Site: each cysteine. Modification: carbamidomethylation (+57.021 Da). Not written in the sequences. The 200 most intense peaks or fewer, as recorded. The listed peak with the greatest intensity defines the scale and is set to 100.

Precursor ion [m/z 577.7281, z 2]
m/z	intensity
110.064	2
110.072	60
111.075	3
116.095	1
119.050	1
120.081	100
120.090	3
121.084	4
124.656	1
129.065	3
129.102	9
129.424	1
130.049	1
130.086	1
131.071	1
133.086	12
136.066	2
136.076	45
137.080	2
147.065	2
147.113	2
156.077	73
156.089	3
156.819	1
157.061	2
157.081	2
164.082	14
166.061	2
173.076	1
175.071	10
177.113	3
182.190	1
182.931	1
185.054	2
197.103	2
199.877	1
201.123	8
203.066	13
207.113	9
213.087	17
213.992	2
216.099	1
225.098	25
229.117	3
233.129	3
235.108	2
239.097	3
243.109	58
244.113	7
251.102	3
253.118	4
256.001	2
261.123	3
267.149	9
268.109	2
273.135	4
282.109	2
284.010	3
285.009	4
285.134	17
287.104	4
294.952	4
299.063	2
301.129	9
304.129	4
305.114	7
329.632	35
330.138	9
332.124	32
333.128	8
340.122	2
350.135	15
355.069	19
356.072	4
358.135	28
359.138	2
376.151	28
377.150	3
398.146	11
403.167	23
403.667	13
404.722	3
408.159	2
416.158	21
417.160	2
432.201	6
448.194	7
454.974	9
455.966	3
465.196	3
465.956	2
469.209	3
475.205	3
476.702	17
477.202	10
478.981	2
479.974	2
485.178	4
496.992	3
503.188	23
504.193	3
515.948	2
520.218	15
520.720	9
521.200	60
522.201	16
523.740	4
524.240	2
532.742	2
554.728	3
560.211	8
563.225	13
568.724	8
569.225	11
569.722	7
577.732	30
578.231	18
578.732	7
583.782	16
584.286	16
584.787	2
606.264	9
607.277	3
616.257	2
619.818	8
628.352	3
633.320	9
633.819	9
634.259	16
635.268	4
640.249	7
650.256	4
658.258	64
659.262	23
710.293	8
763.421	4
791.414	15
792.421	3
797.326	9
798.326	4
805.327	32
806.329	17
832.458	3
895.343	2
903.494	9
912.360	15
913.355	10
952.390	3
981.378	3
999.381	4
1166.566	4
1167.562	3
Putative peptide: N[+0.9840]SFFHYDSH, very high
Modified residues: deamidation on N1; Elemental formula: C53H63N13O17; Precursor error: -4.2 ppm; Observed mass: 1153.442 Da
Marked peaks: 120.081 imm. F; 156.077 y1; 658.258 y5; 110.072 imm. H; 521.200 y4; 243.109 y2; 136.076 imm. Y; 329.632 y5(2+); 332.124 b3-H2O; 805.327 y6; 577.732 precursor(2+); 358.135 y3; 225.098 y2-H2O; 659.262 y5 isotope; 403.167 y6(2+); 503.188 y4-H2O; 416.158 int HYD; 578.231 precursor(2+) isotope; 285.134 int FH; 806.329 y6 isotope; 476.702 y7(2+); 522.201 y4 isotope; 634.259 b5; 912.360 b7; 350.135 b3; 520.218 y8(2+); 203.066 b2; 563.225 int FHYD; 403.667 y6(2+) isotope; 569.225 precursor-H2O(2+) isotope; 175.071 a2; 913.355 b7 isotope; 477.202 y7(2+) isotope; 207.113 int SF-CO; 797.326 b6; 606.264 a5; 301.129 int HY; 520.720 y8(2+) isotope; 333.128 b3-H2O isotope; 568.724 precursor-H2O(2+); 640.249 y5-H2O; 569.722 precursor-H2O(2+) 2nd isotope; 244.113 y2 isotope; 578.732 precursor(2+) 2nd isotope; 432.201 int FFH; 121.084 imm. F isotope; 635.268 b5 isotope; 273.135 int HY-CO; 798.326 b6 isotope; 999.381 b8; 952.390 y7; 981.378 b8-H2O; 111.075 imm. H isotope; 504.193 y4-H2O isotope; 235.108 int SF; 137.080 imm. Y isotope; 185.054 b2-H2O; 417.160 int HYD isotope; 340.122 y3-H2O; 359.138 y3 isotope; 616.257 b5-H2O

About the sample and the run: The sample was taken from Homo sapiens. Fragmentation technique: HCD.